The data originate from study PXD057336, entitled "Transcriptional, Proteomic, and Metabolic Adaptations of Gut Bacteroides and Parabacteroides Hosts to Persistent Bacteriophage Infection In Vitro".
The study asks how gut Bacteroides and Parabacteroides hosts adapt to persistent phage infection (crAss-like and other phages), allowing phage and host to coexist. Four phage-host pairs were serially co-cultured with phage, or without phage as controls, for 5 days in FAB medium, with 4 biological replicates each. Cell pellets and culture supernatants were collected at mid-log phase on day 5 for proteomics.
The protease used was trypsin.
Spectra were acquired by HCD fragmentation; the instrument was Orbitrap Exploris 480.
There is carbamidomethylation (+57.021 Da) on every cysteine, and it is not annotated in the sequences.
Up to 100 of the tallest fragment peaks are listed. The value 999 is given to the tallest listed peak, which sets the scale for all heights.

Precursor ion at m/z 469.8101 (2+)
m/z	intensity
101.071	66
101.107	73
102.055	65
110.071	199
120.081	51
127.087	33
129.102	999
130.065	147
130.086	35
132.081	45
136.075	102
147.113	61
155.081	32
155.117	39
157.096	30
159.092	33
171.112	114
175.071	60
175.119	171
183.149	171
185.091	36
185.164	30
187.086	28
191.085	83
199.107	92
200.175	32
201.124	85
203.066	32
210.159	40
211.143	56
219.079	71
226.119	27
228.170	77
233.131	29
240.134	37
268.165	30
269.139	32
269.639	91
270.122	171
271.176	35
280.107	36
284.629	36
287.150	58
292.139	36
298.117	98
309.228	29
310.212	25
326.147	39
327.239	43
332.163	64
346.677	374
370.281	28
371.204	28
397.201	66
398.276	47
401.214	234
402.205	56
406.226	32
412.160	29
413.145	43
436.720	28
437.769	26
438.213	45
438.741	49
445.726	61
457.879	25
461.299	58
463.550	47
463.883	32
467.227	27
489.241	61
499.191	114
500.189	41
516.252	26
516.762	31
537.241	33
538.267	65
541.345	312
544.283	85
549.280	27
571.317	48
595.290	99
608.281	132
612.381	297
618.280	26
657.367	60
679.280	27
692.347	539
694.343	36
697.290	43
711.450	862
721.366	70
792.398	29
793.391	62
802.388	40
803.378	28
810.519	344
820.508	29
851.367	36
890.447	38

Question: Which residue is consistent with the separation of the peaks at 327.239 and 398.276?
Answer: Observed difference: 71.037. Matching residue: alanine (A). Residue mass: 71.037.

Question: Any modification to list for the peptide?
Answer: No, nothing to report.

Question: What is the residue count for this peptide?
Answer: Peptide length = 9 residues.

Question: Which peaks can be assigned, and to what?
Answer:
101.107: a1
175.119: y1
200.175: a2
210.159: b2-H2O
211.143: b2-NH3
228.170: b2
268.165: int VAP
271.176: y5++
309.228: b3-H2O
310.212: b3-NH3
327.239: b3
370.281: a4
398.276: b4
461.299: precursor-NH3++
541.345: y5
612.381: y6
711.450: y7
810.519: y8

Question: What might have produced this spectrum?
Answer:
* KVVAPVAVR	0.99
Probable second peptide in the scan: QWDSPTPGHPER/3 at m/z 469.55, with y3 401.214, y5 595.290, y6 692.347, y7 793.391, y8 890.447